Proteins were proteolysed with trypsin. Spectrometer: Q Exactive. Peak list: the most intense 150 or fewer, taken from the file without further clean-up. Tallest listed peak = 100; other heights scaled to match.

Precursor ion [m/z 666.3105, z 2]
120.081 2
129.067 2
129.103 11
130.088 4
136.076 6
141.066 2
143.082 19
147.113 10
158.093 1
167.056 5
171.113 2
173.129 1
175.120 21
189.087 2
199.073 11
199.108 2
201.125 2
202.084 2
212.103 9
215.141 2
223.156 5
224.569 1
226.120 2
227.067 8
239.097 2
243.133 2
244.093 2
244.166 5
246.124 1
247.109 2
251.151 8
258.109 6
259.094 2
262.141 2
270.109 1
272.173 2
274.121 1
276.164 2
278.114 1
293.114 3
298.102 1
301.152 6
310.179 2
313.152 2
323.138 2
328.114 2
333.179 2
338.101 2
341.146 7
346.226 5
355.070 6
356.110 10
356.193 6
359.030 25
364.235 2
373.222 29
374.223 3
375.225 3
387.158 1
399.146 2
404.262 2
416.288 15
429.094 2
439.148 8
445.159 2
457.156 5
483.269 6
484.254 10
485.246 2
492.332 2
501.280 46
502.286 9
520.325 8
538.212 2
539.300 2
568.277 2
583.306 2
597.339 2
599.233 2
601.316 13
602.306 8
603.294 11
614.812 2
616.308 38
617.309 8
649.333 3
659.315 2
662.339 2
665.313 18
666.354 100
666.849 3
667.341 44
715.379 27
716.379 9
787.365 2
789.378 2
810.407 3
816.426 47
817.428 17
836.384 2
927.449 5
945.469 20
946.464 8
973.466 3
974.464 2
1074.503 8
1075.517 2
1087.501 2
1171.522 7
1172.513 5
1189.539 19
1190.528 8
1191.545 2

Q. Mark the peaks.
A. 175.120 is y1+ | 373.222 is y3+ | 501.280 is y4+ | 616.308 is y5+ | 715.379 is y6+ | 816.426 is y7+ | 945.469 is y8+ | 1074.503 is y9+ | 1189.539 is y10+ | 143.082 is b2+ | 258.109 is b3+ | 158.093 is y1-NH3+ | 356.193 is y3-NH3+ | 483.269 is y4-H2O+ | 484.254 is y4-NH3+ | 927.449 is y8-H2O+ | 1171.522 is y10-H2O+ | 599.233 is b6-H2O+ | 171.113 is int PT-CO | 173.129 is int TV-CO | 199.108 is int PT | 201.125 is int TV | 226.120 is int QP | 244.093 is int DQ | 259.094 is int EE | 341.146 is int DQP | 445.159 is int AS[Formyl]EE | 374.223 is y3+ isotope | 502.286 is y4+ isotope | 617.309 is y5+ isotope | 716.379 is y6+ isotope | 817.428 is y7+ isotope | 946.464 is y8+ isotope

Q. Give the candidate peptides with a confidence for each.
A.
1) AAS[Formyl]EETVDQPTR [good]

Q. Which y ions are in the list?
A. y1, y3, y4, y5, y6, y7, y8, y9 and y10.

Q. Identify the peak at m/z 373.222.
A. You are looking at y3+ at m/z 373.222, which corresponds to the last 3 residues (PTR), charge 1+.